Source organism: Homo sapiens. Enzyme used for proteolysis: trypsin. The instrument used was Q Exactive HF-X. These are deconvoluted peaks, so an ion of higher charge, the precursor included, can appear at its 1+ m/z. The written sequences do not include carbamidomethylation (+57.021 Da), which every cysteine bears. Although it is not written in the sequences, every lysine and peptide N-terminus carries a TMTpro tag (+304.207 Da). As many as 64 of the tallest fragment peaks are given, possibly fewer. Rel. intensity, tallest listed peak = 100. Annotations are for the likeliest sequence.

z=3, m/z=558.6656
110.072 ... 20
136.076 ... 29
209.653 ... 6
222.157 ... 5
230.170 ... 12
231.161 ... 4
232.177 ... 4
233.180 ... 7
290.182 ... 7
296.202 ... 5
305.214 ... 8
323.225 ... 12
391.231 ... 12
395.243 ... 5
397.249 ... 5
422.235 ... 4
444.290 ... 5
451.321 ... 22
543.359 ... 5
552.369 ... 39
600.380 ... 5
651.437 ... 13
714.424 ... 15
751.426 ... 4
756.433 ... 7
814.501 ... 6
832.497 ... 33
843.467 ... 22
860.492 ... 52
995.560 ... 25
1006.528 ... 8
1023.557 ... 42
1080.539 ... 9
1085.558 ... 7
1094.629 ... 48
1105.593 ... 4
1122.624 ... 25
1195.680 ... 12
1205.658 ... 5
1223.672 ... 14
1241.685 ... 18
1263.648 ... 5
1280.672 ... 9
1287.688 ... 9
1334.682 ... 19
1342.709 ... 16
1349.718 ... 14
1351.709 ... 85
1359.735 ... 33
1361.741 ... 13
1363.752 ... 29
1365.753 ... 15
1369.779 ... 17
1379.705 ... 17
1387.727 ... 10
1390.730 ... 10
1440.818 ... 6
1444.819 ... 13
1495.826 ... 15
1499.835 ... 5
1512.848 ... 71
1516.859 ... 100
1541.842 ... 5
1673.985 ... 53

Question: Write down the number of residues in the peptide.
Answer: Residue count: 9.

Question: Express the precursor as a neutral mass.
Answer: 1672.975 Da, from (m/z − 1.00728) × 3.

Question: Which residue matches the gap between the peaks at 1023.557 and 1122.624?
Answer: The step is 99.067; valine (V) has residue mass 99.068 and matches it.

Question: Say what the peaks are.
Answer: {"imm. Y": 136.076, "b1(2+)": 231.161, "intact tag": 305.214, "b5-17(2+)": 422.235, "y1": 451.321, "b2-17": 543.359, "y2": 552.369, "b3-17": 600.380, "y3": 651.437, "b4-17": 714.424, "y4": 814.501, "a5": 832.497, "b5-17": 843.467, "b5": 860.492, "a6": 995.560, "b6-17": 1006.528, "b6": 1023.557, "a7": 1094.629, "b7-17": 1105.593, "b7": 1122.624, "a8": 1195.680, "b8-18": 1205.658, "b8": 1223.672, "p": 1673.985}

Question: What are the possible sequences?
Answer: RVGNEYVTK [99%]

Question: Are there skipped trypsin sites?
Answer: Yes; the enzyme missed 1, after R1.

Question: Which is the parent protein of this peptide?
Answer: Myosin-7B (MYH7B, A7E2Y1), residues 450 to 458.